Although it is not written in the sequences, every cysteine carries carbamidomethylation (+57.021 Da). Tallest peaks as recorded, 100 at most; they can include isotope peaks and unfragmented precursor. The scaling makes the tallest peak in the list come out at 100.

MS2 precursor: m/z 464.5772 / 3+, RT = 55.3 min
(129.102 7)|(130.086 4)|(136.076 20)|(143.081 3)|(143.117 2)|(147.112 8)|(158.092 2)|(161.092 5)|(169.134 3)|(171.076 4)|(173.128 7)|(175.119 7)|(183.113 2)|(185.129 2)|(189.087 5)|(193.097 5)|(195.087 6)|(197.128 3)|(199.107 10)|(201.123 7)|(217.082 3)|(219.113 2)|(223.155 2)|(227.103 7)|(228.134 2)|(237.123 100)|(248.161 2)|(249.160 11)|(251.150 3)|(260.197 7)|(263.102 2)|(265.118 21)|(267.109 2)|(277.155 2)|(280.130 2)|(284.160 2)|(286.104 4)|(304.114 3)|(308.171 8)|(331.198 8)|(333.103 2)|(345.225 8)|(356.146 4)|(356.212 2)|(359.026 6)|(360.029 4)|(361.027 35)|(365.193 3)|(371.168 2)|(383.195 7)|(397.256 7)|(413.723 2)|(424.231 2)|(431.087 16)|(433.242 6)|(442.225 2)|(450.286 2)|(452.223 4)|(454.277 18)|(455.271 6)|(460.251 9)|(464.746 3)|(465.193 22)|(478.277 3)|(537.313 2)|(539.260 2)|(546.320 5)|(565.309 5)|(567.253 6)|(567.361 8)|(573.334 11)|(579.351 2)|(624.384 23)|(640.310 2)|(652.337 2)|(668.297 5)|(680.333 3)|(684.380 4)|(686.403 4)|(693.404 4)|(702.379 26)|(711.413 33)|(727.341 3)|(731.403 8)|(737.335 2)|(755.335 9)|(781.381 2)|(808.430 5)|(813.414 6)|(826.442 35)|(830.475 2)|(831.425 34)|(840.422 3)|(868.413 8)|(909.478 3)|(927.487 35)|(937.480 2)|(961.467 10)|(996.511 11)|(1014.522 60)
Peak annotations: y1 (147.112); y2 (260.197); y3 (397.256); y4 (454.277); y5 (567.361); y6 (624.384); y7 (711.413); y7++ (356.212); y8 (826.442); y8++ (413.723); y9 (927.487); y10 (1014.522); b2 (265.118); y1-H2O (129.102); y1-NH3 (130.086); y7-H2O (693.404); y8-H2O (808.430); y9-H2O (909.478); y10-H2O (996.511); a2 (237.123); ST-CO internal (161.092); ST-H2O internal (171.076); IS-CO internal (173.128); IS-H2O internal (183.113); ST internal (189.087); GH internal (195.087); IS internal (201.123); TD internal (217.082); HI-CO internal (223.155); GLG internal (228.134); YI-CO internal (249.160); HI internal (251.150); YI internal (277.155); STD-H2O internal (286.104); STD internal (304.114); LGH internal (308.171); GLGH internal (365.193); immonium Y (136.076)
Call: TYISTDSGLGHIK (very high)
Calculated mass: 1390.7092 Da | Error: +0.4 ppm | Bond coverage: 11 of 12 | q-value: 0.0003 | Termini: one end was not made by the enzyme | Residues whose order the peaks leave open: T1-Y2

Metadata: Proteins were digested with trypsin. Note that the instrument was Orbitrap Fusion Lumos.